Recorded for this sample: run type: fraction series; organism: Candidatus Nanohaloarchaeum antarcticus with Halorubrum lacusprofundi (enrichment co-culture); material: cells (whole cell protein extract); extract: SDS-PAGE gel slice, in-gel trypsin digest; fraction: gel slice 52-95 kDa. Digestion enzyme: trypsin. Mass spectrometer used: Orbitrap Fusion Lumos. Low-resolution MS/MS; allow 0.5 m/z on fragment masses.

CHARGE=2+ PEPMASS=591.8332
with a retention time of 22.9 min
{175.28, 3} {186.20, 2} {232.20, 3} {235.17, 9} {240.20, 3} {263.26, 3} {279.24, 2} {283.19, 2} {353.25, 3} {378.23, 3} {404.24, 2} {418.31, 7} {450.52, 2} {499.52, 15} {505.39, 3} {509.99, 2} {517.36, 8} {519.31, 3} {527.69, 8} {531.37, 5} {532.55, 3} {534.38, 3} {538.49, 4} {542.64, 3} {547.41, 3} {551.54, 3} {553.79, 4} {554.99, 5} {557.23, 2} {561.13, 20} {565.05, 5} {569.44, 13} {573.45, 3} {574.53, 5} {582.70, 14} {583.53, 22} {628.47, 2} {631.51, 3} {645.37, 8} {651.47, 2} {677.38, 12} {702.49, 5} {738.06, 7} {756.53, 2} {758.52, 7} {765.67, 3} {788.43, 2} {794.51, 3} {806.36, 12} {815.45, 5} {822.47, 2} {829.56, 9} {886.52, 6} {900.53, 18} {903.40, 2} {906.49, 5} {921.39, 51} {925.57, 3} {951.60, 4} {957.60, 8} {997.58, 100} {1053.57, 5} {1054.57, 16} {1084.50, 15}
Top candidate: [Carbamidomethyl]-KPAAINAVEGR (50%) / K[Carbamidomethyl]PAAINAVEGR (35%)
Neutral mass: 1181.652 Da
Fragment matches for the first candidate: 997.58 -> y10, 900.53 -> y9, 499.52 -> y10 2+, 582.70 -> parent-H2O 2+, 829.56 -> y8, 645.37 -> y6, 758.52 -> y7, 531.37 -> y5, 538.49 -> b5, 951.60 -> b9, 794.51 -> a8, 232.20 -> y2, 175.28 -> y1, 283.19 -> b2, 186.20 -> b1, 822.47 -> b8